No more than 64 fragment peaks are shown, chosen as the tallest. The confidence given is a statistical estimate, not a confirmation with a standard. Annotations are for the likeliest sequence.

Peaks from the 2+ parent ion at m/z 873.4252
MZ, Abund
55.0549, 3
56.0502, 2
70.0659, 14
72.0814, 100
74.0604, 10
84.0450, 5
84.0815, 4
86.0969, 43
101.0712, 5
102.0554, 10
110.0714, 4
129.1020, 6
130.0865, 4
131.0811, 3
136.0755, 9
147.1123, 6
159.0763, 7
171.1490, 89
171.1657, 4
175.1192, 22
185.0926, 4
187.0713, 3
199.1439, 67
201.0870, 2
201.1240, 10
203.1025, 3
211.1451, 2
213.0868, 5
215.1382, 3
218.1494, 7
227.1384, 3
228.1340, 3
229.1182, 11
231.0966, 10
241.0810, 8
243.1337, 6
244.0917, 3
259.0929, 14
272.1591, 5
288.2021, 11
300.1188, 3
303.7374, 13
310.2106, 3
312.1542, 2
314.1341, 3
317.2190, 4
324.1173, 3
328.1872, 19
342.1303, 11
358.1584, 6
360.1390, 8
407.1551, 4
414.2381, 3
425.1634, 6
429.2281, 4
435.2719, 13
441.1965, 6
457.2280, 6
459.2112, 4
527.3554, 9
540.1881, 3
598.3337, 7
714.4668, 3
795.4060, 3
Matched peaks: [(72.0814, "Imm-V"), (74.0604, "Imm-T"), (84.0450, "Imm-E-H2O"), (86.0969, "Imm-L/I"), (102.0554, "Imm-E"), (136.0755, "Imm-Y"), (171.1490, "a2"), (175.1192, "y1"), (185.0926, "TT-H2O internal"), (199.1439, "b2"), (201.1240, "VE-CO internal"), (203.1025, "TT internal"), (213.0868, "ET-H2O internal"), (228.1340, "IN internal"), (229.1182, "VE internal"), (231.0966, "ET internal"), (241.0810, "EE-H2O internal"), (259.0929, "EE internal"), (288.2021, "y2"), (328.1872, "b3"), (342.1303, "EET-H2O internal"), (358.1584, "VEE internal"), (360.1390, "EET internal"), (435.2719, "y3"), (457.2280, "b4"), (459.2112, "VEET internal"), (598.3337, "y4")]
Suggested sequence: VVEETTDINM[+15.9949]YFIR (99%)
Mods: oxidation on M10 | Bond coverage: 7 of 13 | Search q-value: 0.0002 | Taxon: Fructobacillus tropaeoli | Neutral mass: 1744.836 Da | Stretches of unproven order: T5-M10

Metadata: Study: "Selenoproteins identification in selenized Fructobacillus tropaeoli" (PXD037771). Origin (species): Fructobacillus tropaeoli. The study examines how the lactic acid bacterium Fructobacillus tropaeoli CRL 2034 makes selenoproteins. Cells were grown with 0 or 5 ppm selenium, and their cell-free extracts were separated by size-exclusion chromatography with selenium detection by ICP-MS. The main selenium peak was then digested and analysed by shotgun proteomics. Conditions of this sample: strain: CRL 2034; material: cell-free extract; medium: MRSf; time: 24 h growth; extract: size-exclusion chromatography selenium peak fraction, trypsin digest. Cleaved with trypsin. Recorded with HCD fragmentation (instrument: Q Exactive HF).